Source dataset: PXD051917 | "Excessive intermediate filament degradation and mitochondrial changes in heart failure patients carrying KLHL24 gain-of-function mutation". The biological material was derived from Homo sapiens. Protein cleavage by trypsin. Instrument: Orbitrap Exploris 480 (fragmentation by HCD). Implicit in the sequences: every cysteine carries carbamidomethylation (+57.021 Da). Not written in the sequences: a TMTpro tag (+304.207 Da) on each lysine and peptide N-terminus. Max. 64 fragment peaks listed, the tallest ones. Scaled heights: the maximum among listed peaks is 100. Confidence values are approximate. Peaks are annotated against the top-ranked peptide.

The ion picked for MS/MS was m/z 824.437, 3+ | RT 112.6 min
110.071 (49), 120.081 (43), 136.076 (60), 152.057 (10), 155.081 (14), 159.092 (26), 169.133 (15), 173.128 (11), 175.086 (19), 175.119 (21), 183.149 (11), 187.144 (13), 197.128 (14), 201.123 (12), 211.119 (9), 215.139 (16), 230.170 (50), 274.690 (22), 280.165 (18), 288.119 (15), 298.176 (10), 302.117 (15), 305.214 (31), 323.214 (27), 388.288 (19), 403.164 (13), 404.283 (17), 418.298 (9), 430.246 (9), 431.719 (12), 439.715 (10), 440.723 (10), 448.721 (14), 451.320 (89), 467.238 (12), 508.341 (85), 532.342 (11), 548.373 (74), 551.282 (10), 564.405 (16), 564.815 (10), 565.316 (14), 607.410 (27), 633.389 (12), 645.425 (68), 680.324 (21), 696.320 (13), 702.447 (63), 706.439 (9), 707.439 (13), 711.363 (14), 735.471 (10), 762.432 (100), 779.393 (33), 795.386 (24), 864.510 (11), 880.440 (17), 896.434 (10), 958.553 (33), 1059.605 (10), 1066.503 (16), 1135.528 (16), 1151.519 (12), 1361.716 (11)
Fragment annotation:
m/z 159.092: immonium W
m/z 274.690: y2²⁺
m/z 288.119: internal TAD
m/z 305.214: intact tag
m/z 323.214: y3²⁺
m/z 451.320: y1
m/z 548.373: y2
m/z 551.282: b2
m/z 645.425: y3
m/z 680.324: b3
m/z 702.447: y4
m/z 779.393: b4
m/z 880.440: b5
m/z 1066.503: b7
m/z 1135.528: b8-H2O
Interpretation: MDEVTADSITLSW[+15.9949]GPPK
Assignment confidence: more likely than not, 80%
Alternatives: M[+15.9949]DEVTADSITLSWGPPK - less likely, 15%
Same sequence; the site is what is uncertain.
From protein: Titin (TTN, Q8WZ42); Observed mass: 2470.289 Da